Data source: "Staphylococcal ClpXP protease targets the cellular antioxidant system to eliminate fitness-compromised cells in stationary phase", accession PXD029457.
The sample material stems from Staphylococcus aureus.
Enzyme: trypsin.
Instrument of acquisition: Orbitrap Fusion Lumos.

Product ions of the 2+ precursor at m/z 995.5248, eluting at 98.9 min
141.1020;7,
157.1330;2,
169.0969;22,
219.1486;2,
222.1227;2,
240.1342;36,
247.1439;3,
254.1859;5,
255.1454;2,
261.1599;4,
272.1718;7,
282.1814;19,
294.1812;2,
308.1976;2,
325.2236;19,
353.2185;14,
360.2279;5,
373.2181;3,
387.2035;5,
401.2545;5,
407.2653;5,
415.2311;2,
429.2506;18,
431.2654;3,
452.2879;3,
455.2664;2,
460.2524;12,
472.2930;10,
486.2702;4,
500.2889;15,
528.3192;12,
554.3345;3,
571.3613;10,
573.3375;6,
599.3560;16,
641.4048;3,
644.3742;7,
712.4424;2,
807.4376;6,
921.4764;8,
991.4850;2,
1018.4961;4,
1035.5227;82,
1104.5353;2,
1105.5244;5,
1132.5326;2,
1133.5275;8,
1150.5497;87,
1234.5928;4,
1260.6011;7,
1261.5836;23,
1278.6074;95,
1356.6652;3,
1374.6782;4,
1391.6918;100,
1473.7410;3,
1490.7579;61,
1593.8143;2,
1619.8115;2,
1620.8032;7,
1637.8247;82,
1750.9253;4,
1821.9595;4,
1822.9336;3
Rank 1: APAIFVIQN[Deamidated]NNYAISTPR (prob. 0.99)
PTMs: deamidation on N9; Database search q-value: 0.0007; Order not fixed by the main ion series: A1-P2, P17-R18
Peak assignments:
- 272.1718: y2
- 373.2181: y3
- 460.2524: y4
- 573.3375: y5
- 644.3742: y6
- 807.4376: y7
- 921.4764: y8
- 1035.5227: y9
- 1150.5497: y10
- 1278.6074: y11
- 1391.6918: y12
- 1490.7579: y13
- 1637.8247: y14
- 1750.9253: y15
- 1821.9595: y16
- 169.0969: b2
- 240.1342: b3
- 353.2185: b4
- 500.2889: b5
- 599.3560: b6
- 712.4424: b7
- 255.1454: y2-NH3
- 1018.4961: y9-NH3
- 1132.5326: y10-H2O
- 1133.5275: y10-NH3
- 1260.6011: y11-H2O
- 1261.5836: y11-NH3
- 1374.6782: y12-NH3
- 1473.7410: y13-NH3
- 1619.8115: y14-H2O
- 1620.8032: y14-NH3
- 222.1227: b3-H2O
- 141.1020: a2
- 325.2236: a4
- 472.2930: a5
- 571.3613: a6
- 219.1486: int(FV-CO)
- 247.1439: int(FV)
- 261.1599: int(IF)
- 282.1814: int(PAI)
- 360.2279: int(IFV)
- 429.2506: int(PAIF)
- 431.2654: int(AIFV)
- 528.3192: int(PAIFV)
- 641.4048: int(PAIFVI)